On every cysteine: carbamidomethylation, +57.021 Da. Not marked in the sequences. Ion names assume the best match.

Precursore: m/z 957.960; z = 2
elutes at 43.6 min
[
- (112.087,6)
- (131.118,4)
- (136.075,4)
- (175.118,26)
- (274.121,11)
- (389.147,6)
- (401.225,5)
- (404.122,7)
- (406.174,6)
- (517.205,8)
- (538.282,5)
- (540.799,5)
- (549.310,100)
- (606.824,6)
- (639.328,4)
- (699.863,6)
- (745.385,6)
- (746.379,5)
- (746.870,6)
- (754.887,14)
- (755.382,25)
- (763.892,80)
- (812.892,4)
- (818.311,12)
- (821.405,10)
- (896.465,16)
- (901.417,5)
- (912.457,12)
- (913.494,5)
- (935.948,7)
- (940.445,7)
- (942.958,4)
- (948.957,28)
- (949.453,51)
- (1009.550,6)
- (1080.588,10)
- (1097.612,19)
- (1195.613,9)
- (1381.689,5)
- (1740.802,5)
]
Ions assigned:
ion	m/z
y1	175.118
y8	913.494
y10	1097.612
y10^2	549.310
y11^2	606.824
y12^2	699.863
y13^2	763.892
y14^2	821.405
y15^2	901.417
b2	274.121
b3	389.147
b4	517.205
b6	818.311
b15	1740.802
y3-NH3	401.225
y4-NH3	538.282
y5-NH3	639.328
y8-NH3	896.465
y9-NH3	1009.550
y10-NH3	1080.588
y10-NH3^2	540.799
y11-NH3	1195.613
y12-NH3	1381.689
y13-H2O^2	754.887
y13-NH3^2	755.382
y14-NH3^2	812.892
prec-H2O^2	948.957
prec-NH3^2	949.453
internal CDQ	404.122
Imm-R-NH3	112.087
Ranked matches: {"ICDQWDALGSLTHSRR": "99%"}
PTMs: only the fixed ones
Chemical formula: C80H127N27O26S
Theoretical neutral mass: 1913.9166 Da
Explained intensity: 89%
Protein: Alpha-actinin-4 (ACTN4, O43707)
Protein's organism: Homo sapiens
Measured neutral mass: 1913.905 Da

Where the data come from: Species: Homo sapiens. Sample details: strain: HEK293; material: cells; extract: total proteome; method: SILAC labelling; fraction: 12. Protease: trypsin. Tandem mass spectra were obtained by HCD.